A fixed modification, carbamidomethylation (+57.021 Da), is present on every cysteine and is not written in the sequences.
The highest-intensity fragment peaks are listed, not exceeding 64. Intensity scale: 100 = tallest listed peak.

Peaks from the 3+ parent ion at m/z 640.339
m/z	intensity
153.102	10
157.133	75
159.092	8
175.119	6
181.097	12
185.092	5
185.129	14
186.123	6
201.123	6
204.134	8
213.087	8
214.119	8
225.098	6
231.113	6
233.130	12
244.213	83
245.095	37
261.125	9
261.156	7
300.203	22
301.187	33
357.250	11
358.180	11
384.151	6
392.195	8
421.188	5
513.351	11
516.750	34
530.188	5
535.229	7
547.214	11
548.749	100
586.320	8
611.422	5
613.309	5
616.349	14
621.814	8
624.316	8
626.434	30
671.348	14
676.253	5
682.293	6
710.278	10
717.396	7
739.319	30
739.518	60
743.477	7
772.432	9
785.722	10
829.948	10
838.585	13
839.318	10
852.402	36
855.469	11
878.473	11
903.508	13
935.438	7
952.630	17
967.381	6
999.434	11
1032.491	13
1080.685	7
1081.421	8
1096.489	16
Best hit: YPDGNYEQNVLLRPLK
Reliability: 99%
Mods: none; Formula: C87H135N23O26; Theoretical neutral mass: 1917.9949 Da; Intensity explained: 26%; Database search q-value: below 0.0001; Neutral mass: 1917.995 Da; Residues whose order the peaks leave open: G4-N5, P14-K16
Peak assignments: 357.250 y3 +PLK, 513.351 y4 +R, 626.434 y5 +L, 739.518 y6 +L, 838.585 y7 +V, 952.630 y8 +N, 1080.685 y9 +Q, 772.432 y13²⁺, 829.948 y14²⁺ +D, 878.473 y15²⁺ +P, 261.125 b2 +YP, 547.214 b5 +DGN, 710.278 b6 +Y, 839.318 b7 +E, 967.381 b8 +Q, 1081.421 b9 +N, 530.188 b5-NH3, 233.130 a2, 384.151 internal PDGN, 676.253 internal PDGNYE
Probable second peptide in the scan: ALPM(+15.99)LGFNCNK (2+, m/z 640.81): 185.129 b2, 261.156 y2, 421.188 y3, 535.229 y4, 682.293 y5, 739.319 y6, 852.402 y7, 999.434 y8, 1096.489 y9

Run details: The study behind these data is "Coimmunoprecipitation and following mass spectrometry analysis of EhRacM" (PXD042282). The sample under study is from Entamoeba histolytica HM-1:IMSS. Recorded for this sample: strain: HM-1:IMSS; material: trophozoites; genotype: empty vector (pEhEx-HA mock); treatment: DSP crosslinking; medium: BIS medium; extract: anti-HA co-immunoprecipitation eluate. Enzymatic digestion was performed using trypsin. Acquisition instrument: Orbitrap Fusion Lumos.